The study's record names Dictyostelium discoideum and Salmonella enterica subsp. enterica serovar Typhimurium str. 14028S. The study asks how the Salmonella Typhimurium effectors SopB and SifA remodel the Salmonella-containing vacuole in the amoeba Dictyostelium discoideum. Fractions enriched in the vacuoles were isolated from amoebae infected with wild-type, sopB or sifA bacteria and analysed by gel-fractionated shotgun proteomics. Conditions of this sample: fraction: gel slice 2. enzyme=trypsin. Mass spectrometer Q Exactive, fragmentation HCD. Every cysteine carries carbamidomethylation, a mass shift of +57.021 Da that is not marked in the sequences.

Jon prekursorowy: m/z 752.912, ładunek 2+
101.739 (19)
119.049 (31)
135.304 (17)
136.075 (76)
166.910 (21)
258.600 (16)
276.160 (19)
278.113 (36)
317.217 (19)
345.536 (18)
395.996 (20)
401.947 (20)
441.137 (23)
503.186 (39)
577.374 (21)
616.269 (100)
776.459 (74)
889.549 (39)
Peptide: [Gln->pyro-Glu]-QNYNLIQAFLGIK
Confidence: probable, 90%
Elemental formula: C71H109N17O19
Backbone bonds with an ion: 5 of 12
Protein's organism: Dictyostelium discoideum
Residues the ladder does not order: Q1-N4, Q7-A8, F9-L10, G11-K13
Fragment assignments: 136.075 is Imm-Y | 278.113 is NY internal | 317.217 is y3 | 503.186 is b4 | 577.374 is y5 | 616.269 is b5 | 776.459 is y7 | 889.549 is y8